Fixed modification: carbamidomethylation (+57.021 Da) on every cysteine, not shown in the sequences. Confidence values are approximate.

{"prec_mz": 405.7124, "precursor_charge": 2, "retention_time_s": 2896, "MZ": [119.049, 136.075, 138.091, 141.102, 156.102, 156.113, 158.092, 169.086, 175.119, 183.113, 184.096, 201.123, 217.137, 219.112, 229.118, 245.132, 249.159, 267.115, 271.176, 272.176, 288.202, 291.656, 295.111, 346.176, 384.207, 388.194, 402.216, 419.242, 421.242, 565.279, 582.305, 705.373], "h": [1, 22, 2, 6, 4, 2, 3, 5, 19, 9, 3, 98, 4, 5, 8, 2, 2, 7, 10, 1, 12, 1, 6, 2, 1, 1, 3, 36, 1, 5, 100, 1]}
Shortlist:
1. DLYMLR, good
Share of listed intensity explained: 88% | Source protein: Dihydropyrimidinase-related protein 5 (DPYSL5, Q9BPU6) | Position in protein: 165-170 | Precursor neutral mass: 809.410 Da
Annotated peaks: 136.075 imm(Y), 158.092 y1-NH3, 175.119 y1, 201.123 a2, 217.137 int(ML-CO), 229.118 b2, 245.132 int(ML), 267.115 int(YM-CO), 271.176 y2-NH3, 288.202 y2, 291.656 y4^2+, 295.111 int(YM), 402.216 y3-NH3, 419.242 y3, 565.279 y4-NH3, 582.305 y4

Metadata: Sample organism: Homo sapiens. The enzyme used for digestion was trypsin. Fragmentation was carried out by HCD.